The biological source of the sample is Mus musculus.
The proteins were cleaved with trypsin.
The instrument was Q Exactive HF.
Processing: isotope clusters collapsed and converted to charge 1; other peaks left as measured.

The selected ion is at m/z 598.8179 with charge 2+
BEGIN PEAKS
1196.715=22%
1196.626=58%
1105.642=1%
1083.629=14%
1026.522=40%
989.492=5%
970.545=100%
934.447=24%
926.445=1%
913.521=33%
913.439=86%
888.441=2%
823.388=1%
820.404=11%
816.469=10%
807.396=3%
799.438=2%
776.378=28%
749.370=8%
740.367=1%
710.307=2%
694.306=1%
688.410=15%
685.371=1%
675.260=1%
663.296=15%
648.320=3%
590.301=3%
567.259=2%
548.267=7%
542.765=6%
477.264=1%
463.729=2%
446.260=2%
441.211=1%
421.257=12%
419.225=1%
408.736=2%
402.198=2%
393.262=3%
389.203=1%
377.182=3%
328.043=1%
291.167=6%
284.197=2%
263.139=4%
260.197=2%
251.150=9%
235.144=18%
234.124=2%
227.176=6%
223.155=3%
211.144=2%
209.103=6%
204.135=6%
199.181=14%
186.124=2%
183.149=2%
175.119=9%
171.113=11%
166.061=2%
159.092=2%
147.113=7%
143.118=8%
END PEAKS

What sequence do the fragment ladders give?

Converting the precursor at m/z 598.8179 (2+) to neutral mass gives 1195.621 Da.

We read the y series from the C-terminus, starting from water plus a proton (19.018):
y1 147.113: +128.095 = K
y2 204.135: +57.022 = G
y3 291.167: +87.032 = S
y4 419.225: +128.058 = Q
y5 548.267: +129.042 = E
y6 663.296: +115.029 = D
y7 776.378: +113.082 = L/I
y8 913.439: +137.061 = H
y9 1026.522: +113.083 = L/I
The last y ion falls 170.11 short of MH+, which corresponds to maybe A + V, or G + L/I; order not shown

Take a proton (1.007) as the start and read the b series from the N-terminus:
b2 171.113: +170.106 = maybe A + V, or G + L/I; order not shown
b3 284.197: +113.084 = L/I
b4 421.257: +137.060 = H

Combined: (170.106 Da)LHLDEQSGK. These steps give only the mass of each gap. Each L may be isoleucine.

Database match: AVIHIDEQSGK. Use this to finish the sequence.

AV weighs 170.106, for the gap of 170.106.
The whole peptide comes to 1195.620 Da, against 1195.621 measured.

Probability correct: 99%
Annotation:
* 147.113 = y1
* 204.135 = y2
* 291.167 = y3
* 419.225 = y4
* 548.267 = y5
* 663.296 = y6
* 776.378 = y7
* 913.439 = y8
* 1026.522 = y9
* 171.113 = b2
* 284.197 = b3
* 421.257 = b4
* 186.124 = y2-H2O
* 402.198 = y4-NH3
* 143.118 = a2
* 393.262 = a4
* 590.301 = p-NH3^2
* 1196.626 = p